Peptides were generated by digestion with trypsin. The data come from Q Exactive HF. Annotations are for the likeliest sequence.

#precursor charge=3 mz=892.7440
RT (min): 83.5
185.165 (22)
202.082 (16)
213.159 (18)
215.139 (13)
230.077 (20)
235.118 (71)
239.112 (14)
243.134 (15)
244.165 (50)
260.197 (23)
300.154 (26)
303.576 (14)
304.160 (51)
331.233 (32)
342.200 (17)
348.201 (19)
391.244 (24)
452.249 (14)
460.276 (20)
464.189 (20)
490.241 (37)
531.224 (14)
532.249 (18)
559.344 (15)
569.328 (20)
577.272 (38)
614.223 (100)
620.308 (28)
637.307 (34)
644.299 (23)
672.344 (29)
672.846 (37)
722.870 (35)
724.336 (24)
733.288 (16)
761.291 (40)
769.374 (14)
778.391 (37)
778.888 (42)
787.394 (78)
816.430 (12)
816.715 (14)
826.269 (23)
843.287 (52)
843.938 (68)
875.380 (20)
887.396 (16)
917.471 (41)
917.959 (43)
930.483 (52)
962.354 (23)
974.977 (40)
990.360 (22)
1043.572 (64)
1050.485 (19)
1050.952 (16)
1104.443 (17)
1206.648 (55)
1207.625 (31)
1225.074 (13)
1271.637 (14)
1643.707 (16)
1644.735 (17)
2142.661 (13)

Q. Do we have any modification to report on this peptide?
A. The answer is yes: trioxidation on C6.

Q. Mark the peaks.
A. 614.223: int(PHLC(triox)D) | 787.394: y(13)++ | 235.118: int(PH) | 843.938: y(14)++ | 1043.572: y(9)+ | 1206.648: y(10)+ | 843.287: b(7)+ | 930.483: y(8)+ | 778.888: y(13)-NH3++ | 917.471: y(15)++ | 761.291: int(PHLC(triox)DF) | 974.977: y(16)++ | 577.272: b(5)+ | 778.391: y(13)-H2O++ | 672.846: y(11)++ 13C | 722.870: y(12)++ | 331.233: y(3)+ | 672.344: y(11)++ | 300.154: int(VEA) | 260.197: y(2)+ | 826.269: b(7)-NH3+ | 990.360: b(8)+ | 230.077: b(2)+ | 464.189: b(4)+ | 460.276: y(4)+ | 348.201: int(PHL) | 1050.485: y(17)++ | 202.082: a(2)+ | 243.134: int(IE) | 559.344: y(5)+ | 239.112: int(TH) | 215.139: int(IE-CO)

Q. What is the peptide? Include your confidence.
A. NDPHLC(triox)DFIETHYLNEQVEAIK
Confidence: fairly confident

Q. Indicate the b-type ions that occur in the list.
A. b2, b4, b5, b7 and b8.

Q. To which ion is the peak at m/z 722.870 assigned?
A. m/z 722.870 represents y(12)++, namely the last 12 residues (THYLNEQVEAIK), charge 2+.

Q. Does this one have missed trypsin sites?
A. None present.